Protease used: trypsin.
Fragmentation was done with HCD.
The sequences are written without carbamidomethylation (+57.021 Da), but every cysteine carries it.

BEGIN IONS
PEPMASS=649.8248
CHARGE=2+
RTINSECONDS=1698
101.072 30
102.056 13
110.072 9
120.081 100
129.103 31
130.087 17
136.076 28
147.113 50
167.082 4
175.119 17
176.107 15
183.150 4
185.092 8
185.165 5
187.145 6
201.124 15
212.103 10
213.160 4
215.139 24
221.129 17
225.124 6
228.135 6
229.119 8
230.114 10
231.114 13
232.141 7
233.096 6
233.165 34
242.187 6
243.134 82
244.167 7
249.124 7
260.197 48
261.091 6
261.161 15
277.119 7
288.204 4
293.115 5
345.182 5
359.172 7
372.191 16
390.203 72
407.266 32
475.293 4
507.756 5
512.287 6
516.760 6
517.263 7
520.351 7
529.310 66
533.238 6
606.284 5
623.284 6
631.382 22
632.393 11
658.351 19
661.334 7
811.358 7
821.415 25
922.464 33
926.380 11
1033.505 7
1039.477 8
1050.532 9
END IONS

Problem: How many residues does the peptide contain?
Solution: Peptide length = 11 residues.

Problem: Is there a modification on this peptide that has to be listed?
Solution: No modification to report.

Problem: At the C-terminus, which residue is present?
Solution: Arginine, R.

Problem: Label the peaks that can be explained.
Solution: 175.119 -> y1 +R, 288.204 -> y2 +I, 529.310 -> y5 +PGS, 658.351 -> y6 +E, 821.415 -> y7 +Y, 922.464 -> y8 +T, 1050.532 -> y9 +Q, 249.124 -> b2 +FT, 512.287 -> y5-NH3, 1033.505 -> y9-NH3, 516.760 -> y9-H2O^2, 231.114 -> b2-H2O, 359.172 -> b3-H2O, 623.284 -> b5-H2O, 221.129 -> a2, 101.072 -> immonium Q, 102.056 -> immonium E, 120.081 -> immonium F, 136.076 -> immonium Y, 517.263 -> y9-H2O^2 iso1

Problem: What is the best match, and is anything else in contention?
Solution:
* FTQTYEPGSIR, probability 99%

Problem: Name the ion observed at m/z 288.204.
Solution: m/z 288.204 is y2: the last 2 residues (IR), charge 1+.

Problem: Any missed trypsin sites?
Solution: No site was missed.

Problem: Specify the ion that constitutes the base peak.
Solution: That peak, m/z 120.081, is immonium F: the immonium ion of phenylalanine.

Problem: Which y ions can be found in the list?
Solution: y1, y2, y5, y6, y7, y8 and y9.